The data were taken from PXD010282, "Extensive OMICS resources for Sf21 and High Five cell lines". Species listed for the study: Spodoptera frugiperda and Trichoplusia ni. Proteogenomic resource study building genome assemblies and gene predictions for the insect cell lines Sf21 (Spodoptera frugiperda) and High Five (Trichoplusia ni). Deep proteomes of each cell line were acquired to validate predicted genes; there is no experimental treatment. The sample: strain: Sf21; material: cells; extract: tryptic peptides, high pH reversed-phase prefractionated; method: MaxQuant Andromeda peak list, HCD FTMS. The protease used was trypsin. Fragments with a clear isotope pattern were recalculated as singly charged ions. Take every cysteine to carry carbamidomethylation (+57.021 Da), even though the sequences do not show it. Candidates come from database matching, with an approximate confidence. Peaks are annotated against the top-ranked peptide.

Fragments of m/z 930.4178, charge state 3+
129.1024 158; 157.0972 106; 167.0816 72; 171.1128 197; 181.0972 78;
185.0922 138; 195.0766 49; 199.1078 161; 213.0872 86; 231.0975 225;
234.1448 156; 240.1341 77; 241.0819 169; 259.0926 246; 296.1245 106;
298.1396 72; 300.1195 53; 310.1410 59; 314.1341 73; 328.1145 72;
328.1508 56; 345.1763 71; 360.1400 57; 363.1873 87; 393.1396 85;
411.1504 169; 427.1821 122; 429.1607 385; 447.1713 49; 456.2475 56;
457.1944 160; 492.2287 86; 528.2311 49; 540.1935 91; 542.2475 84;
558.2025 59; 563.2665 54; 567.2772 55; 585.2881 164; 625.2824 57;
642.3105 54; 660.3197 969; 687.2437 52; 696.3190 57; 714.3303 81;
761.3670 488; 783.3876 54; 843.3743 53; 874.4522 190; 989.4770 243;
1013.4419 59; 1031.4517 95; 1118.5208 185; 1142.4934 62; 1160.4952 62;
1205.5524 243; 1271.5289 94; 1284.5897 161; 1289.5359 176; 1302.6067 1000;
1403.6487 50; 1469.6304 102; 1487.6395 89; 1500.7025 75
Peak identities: 234.1448 y2 +SK; 363.1873 y3 +E; 492.2287 y4 +E; 563.2665 y5 +A; 660.3197 y6 +P; 761.3670 y7 +T; 874.4522 y8 +I; 989.4770 y9 +D; 1118.5208 y10 +E; 1205.5524 y11 +S; 1302.6067 y12 +P; 1403.6487 y13 +T; 1500.7025 y14 +P; 259.0926 b2 +EE; 447.1713 b4 +ST; 1031.4517 b9; 1160.4952 b10 +E; 1289.5359 b11 +E; 1487.6395 b13 +PT; 129.1024 y1-H2O; 345.1763 y3-H2O; 642.3105 y6-H2O; 1284.5897 y12-H2O; 241.0819 b2-H2O; 328.1145 b3-H2O; 429.1607 b4-H2O; 558.2025 b5-H2O; 687.2437 b6-H2O; 457.1944 b8-NH3++; 1013.4419 b9-H2O; 1142.4934 b10-H2O; 1271.5289 b11-H2O; 1469.6304 b13-H2O; 231.0975 a2; 157.0972 int PS-CO; 167.0816 int PS-H2O; 171.1128 int PT-CO; 181.0972 int PT-H2O; 185.0922 int PS; 199.1078 int PT; 296.1245 int PSE-H2O; 298.1396 int PAE; 310.1410 int PTE-H2O; 314.1341 int PSE; 328.1508 int PTE; 360.1400 int TEE; 427.1821 int PAEE; 456.2475 int EKPT; 542.2475 int PSEDI
Sequence: EESTEEKPTEEPTPSEDITPAEESK
Assignment confidence: firm
Modified residues: none | Chemical formula: C115H181N27O53 | Error: +0.6 ppm | Backbone bonds with an ion: 17 of 24 | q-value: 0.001 | Protein match: Remodeling and spacing factor 1 isoform X1 (LOC118265625, A0A9R0CZ69) | Organism: Spodoptera frugiperda | Neutral mass: 2788.232 Da | Order taken from the database: S3-T4, E5-T9, S24-K25